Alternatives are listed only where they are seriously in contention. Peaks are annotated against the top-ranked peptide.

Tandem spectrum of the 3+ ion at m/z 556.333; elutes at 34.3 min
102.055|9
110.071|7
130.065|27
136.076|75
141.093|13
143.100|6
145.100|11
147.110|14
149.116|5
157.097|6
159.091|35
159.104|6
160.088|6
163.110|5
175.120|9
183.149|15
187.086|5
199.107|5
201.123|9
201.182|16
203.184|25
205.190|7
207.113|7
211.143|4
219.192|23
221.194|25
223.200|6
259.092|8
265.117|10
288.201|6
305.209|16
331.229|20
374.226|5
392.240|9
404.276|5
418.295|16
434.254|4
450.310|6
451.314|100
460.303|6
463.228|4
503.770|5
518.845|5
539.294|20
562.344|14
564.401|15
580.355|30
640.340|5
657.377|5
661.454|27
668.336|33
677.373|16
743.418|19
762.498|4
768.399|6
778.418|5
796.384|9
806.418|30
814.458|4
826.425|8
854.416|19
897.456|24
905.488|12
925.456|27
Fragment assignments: 451.314 [y1], 564.401 [y2], 661.454 [y3], 331.229 [y3(2+)], 762.498 [y4], 418.295 [b1], 562.344 [b3], 677.373 [b4], 806.418 [b5], 905.488 [b6], 778.418 [a5], 102.055 [E immonium], 305.209 [whole tag]
Sequence: [+304.2054]-LSGDEVTPIK[+304.2054], probability 0.99
Protein: Putative transforming acidic coiled-coil-containing protein 1-like isoform X1 (C7M84_025443, A0A423TY50)
Protein's organism: Penaeus vannamei
Residues the ladder does not order: S2-G3

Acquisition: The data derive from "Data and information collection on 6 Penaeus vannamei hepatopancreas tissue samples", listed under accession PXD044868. The sample was sourced from Penaeus vannamei. Sample conditions: material: hepatopancreas; treatment: white spot syndrome virus infection; time: 12 h post infection. The enzyme used for digestion was trypsin. Source instrument: Q Exactive HF.